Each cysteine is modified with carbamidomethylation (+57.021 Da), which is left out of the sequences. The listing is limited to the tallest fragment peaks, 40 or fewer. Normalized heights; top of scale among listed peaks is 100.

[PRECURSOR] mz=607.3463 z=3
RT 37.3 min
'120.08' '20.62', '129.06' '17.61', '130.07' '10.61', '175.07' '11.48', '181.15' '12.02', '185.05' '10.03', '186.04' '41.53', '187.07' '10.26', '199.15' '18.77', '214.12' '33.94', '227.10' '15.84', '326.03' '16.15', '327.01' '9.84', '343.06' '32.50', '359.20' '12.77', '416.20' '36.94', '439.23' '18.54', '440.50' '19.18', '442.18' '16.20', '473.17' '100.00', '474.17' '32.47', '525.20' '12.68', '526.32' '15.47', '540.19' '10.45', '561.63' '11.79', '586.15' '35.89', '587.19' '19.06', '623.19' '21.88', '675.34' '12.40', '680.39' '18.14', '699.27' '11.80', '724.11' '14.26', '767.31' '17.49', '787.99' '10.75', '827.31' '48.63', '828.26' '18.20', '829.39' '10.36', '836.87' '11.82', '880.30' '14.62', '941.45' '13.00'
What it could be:
1) NVEVPEVIIGAILGPSGR (confidence 0.99)
Mods: none; Calculated mass: 1819.0203 Da; Mass error: -1.8 ppm; Intensity explained: 57%; Bonds covered: 11 of 17; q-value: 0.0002; Order not fixed by the main ion series: N1-V2, P5-V7, G10-A11, P15-G17
Peak annotations:
175.07 y1
186.04 a2
214.12 b2
326.03 b3-NH3
343.06 b3
416.20 y4
442.18 b4
473.17 y5
474.17 y5 isotope
586.15 y6
699.27 y7
767.31 b7
827.31 y9
828.26 y9 isotope
880.30 b8

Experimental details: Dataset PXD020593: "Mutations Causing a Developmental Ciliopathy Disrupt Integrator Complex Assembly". Species listed for the study: Drosophila melanogaster and Homo sapiens. Experimental condition: strain: S2. Proteins were subjected to digestion with trypsin. Recorded on Orbitrap Fusion. Fragment m/z values are accurate only to about 0.5.